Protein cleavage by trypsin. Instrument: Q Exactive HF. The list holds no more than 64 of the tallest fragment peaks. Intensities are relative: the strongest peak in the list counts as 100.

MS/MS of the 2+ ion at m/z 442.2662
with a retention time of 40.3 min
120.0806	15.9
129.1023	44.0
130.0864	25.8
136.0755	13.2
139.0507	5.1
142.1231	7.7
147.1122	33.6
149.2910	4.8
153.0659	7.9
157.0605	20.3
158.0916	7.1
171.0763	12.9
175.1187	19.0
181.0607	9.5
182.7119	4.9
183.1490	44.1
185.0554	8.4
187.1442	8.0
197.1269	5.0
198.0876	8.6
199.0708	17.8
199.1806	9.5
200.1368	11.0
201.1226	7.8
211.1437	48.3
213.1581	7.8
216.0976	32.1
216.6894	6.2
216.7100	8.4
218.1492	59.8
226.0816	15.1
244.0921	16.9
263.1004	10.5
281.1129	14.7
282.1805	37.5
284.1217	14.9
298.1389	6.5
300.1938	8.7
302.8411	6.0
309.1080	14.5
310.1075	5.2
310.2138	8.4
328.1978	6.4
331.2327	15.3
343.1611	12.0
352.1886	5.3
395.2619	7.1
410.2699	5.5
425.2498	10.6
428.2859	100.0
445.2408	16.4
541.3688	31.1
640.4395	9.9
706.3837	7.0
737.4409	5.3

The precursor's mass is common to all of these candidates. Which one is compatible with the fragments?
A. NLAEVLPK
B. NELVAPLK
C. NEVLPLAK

C
Matched b and y ions stand at 1 for A, 4 for B and 8 for C.

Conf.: 0.99
Marked peaks: y1-H2O 129.1023; y1-NH3 130.0864; y1 147.1122; y2-H2O 200.1368; y2-NH3 201.1226; a2 216.0976; y2 218.1492; b2-H2O 226.0816; b2 244.0921; int(PLA) 282.1805; int(VLP) 310.2138; y3 331.2327; b3 343.1611; int(LPLA) 395.2619; y4 428.2859; y5 541.3688; y6 640.4395